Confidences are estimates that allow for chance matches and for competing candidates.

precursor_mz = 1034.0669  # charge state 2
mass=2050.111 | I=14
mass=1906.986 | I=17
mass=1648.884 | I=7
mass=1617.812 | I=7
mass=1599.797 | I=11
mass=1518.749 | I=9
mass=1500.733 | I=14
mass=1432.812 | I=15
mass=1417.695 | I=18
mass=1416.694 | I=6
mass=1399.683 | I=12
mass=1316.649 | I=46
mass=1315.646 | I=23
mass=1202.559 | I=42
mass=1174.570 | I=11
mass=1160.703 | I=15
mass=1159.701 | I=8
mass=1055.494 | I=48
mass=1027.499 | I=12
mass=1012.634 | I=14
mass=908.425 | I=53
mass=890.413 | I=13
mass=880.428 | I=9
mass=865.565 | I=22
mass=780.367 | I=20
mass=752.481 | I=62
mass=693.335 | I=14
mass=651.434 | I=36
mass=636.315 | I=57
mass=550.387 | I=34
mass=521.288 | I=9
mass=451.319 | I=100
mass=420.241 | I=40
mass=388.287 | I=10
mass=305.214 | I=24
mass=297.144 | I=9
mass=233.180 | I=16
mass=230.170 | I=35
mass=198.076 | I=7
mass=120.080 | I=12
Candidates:
1) [TMTpro]-DTN[Deamidated]GSQFFITTVK[TMTpro] (confidence 99%)
Mods: a TMTpro tag on the N-terminus, deamidation on N3 and a TMTpro tag on K13 | Molecular formula: C81[13C]14H149N17[15N]4O29 | Calculated monoisotopic mass: 2066.1181 Da | Error: +0.5 ppm | Share of listed intensity explained: 72% | Source protein: Peptidyl-prolyl cis-trans isomerase B (Ppib, P24369) | Protein positions: 146-158 | Protein's organism: Mus musculus | Measured neutral mass: 2066.119 Da | Order not shown by the fragments: none
Matched peaks:
120.080 → immonium F
305.214 → tag ion
420.241 → b1+
451.319 → y1+
521.288 → b2+
550.387 → y2+
636.315 → b3+
651.434 → y3+
693.335 → b4+
752.481 → y4+
780.367 → b5+
865.565 → y5+
880.428 → a6+
890.413 → b6-H2O+
908.425 → b6+
1012.634 → y6+
1027.499 → a7+
1055.494 → b7+
1159.701 → y7+
1174.570 → a8+
1202.559 → b8+
1315.646 → b9+
1416.694 → b10+

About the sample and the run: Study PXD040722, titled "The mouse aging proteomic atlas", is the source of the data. Organism(s): Mus musculus. Sample conditions: strain: C57BL/6J; genotype: wild type; mixed in run: ages 6, 15, 24 and 30 months. Cleaved with trypsin. The data come from Orbitrap Fusion Lumos.